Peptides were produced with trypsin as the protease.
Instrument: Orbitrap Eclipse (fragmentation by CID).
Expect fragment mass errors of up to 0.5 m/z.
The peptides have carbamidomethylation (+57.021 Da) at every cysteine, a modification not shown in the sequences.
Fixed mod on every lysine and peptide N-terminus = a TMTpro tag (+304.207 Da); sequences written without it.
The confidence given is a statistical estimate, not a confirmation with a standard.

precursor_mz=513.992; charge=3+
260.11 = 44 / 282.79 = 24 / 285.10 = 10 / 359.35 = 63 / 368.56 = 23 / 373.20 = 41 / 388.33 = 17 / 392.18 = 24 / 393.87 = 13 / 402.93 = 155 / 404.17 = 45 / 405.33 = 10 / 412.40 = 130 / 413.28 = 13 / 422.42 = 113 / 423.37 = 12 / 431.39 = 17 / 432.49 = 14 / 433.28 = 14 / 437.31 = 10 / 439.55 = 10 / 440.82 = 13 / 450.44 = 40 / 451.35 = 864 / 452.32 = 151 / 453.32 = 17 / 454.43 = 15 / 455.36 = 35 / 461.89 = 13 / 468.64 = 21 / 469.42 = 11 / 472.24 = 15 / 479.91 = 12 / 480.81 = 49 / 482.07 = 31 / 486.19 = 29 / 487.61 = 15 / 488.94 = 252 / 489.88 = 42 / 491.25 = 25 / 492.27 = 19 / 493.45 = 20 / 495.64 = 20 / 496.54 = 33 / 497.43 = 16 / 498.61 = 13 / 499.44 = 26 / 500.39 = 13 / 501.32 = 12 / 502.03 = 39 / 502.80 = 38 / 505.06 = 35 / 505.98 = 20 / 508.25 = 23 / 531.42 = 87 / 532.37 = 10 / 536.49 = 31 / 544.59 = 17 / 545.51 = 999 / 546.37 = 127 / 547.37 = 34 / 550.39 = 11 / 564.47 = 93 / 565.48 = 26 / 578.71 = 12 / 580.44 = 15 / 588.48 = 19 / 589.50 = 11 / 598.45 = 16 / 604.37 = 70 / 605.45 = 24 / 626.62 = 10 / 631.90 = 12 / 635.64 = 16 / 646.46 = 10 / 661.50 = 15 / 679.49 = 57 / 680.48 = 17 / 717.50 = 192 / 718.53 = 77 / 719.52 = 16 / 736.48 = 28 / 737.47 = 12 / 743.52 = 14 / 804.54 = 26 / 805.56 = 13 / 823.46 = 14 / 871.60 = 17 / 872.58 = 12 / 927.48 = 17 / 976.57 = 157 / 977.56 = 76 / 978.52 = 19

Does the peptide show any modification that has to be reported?
No modifications to list.

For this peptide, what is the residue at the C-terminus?
It is lysine (K).

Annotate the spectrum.
451.35 (y1 +K), 564.47 (y2 +I), 282.79 (y2^2), 679.49 (y3 +D), 736.48 (y4 +G), 412.40 (y5^2 +S), 392.18 (b1 +S), 491.25 (b2 +V), 604.37 (b3 +L), 717.50 (b4 +I), 359.35 (b4^2), 804.54 (b5 +S), 402.93 (b5^2), 976.57 (b7 +GD), 488.94 (b7^2), 545.51 (b8^2 +I), 422.42 (b6-18^2), 452.32 (y1 13C), 565.48 (y2 13C), 605.45 (b3 13C), 680.48 (y3 13C), 718.53 (b4 13C), 737.47 (y4 13C), 805.56 (b5 13C), 977.56 (b7 13C)

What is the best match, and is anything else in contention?
SVLISGDIK, 0.99